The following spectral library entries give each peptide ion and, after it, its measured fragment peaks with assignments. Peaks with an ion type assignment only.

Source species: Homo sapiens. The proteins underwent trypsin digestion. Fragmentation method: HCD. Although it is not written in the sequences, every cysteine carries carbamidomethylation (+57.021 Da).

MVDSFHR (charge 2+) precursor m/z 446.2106
110.071	35 (Imm-H)
175.119	72 (y1)
203.121	96 (a2)
231.116	12 (b2)
312.178	6 (y2)
459.247	5 (y3)
546.278	47 (y4)
643.296	5 (y5-H2O)
644.277	9 (y5-NH3)
661.305	100 (y5)
760.373	37 (y6)
Match confidence: almost certain

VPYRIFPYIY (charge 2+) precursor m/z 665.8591
120.080	100 (Imm-F)
136.075	63 (Imm-Y)
388.724	14 (b6^2+)
437.250	17 (b7^2+)
516.289	8 (b4)
629.375	7 (b5)
677.374	11 (internal PYRIF)
748.449	10 (a6)
776.441	37 (b6)
1008.562	53 (a8)
1036.556	82 (b8)
1121.647	20 (a9)
1149.640	9 (b9)
1231.646	8 (y9)
Match confidence: almost certain

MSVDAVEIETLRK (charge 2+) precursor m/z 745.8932
129.101	36 (y1-H2O)
191.084	20 (a2)
201.068	19 (b2-H2O)
215.101	6 (internal VD)
219.078	36 (b2)
286.138	18 (internal VDA)
300.136	22 (b3-H2O)
302.133	16 (internal SVD)
303.212	5 (y2)
373.169	14 (internal SVDA)
433.173	16 (b4)
476.214	4 (a5)
486.199	11 (b5-H2O)
504.209	8 (b5)
517.343	14 (y4)
529.810	7 (y9^2+)
585.268	3 (b6-H2O)
587.324	10 (y10^2+)
603.277	3 (b6)
636.858	7 (y11^2+)
646.384	28 (y5)
680.375	8 (y12^2+)
759.467	43 (y6)
870.502	9 (y7-H2O)
871.492	4 (y7-NH3)
888.509	100 (y7)
970.560	8 (y8-NH3)
971.563	9 (y8-NH3 isotope)
987.577	61 (y8)
1040.599	2 (y9-H2O)
1058.615	47 (y9)
1155.635	5 (y10-H2O)
1156.618	5 (y10-NH3)
1173.641	81 (y10)
1254.697	2 (y11-H2O)
1272.710	21 (y11)
1359.740	16 (y12)
Match confidence: almost certain

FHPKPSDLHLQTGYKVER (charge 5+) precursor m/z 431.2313
110.071	64 (Imm-H)
120.081	100 (Imm-F)
136.076	45 (Imm-Y)
175.119	51 (y1)
226.155	17 (internal PK)
230.113	29 (internal QT)
257.139	15 (a2)
285.134	45 (b2)
304.161	14 (y2)
403.230	22 (y3)
548.289	25 (y14^3+)
773.397	20 (y13^2+)
821.932	6 (y14^2+)
852.457	10 (y7)
980.512	7 (y8)
1093.600	2 (y9)
Match confidence: almost certain

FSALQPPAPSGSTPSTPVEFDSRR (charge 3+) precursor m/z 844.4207
120.081	5 (Imm-F)
157.133	3 (internal AL-CO)
169.097	2 (internal PA)
175.119	9 (y1)
185.128	3 (internal AL)
217.097	7 (b2-H2O)
235.108	3 (b2)
242.150	4 (internal LQ)
266.150	3 (internal PPA)
272.159	2 (internal SAL)
288.134	20 (b3-H2O)
306.145	11 (b3)
313.187	2 (internal ALQ)
391.234	6 (a4)
400.217	2 (internal SALQ)
418.252	4 (y3)
419.228	5 (b4)
436.255	2 (internal LQPP)
503.259	2 (y8^2+)
519.292	1 (a5)
529.276	1 (b5-H2O)
547.288	3 (b5)
645.825	2 (y11^2+)
768.375	2 (y14^2+)
811.891	2 (y15^2+)
860.418	16 (y16^2+)
895.936	5 (y17^2+)
944.463	22 (y18^2+)
983.984	15 (y19-H2O^2+)
992.989	100 (y19^2+)
1048.015	2 (y20-H2O^2+)
1048.507	12 (y20-NH3^2+)
1057.018	5 (y20^2+)
1113.560	2 (y21^2+)
1149.078	1 (y22^2+)
1290.641	1 (y11)
Match confidence: almost certain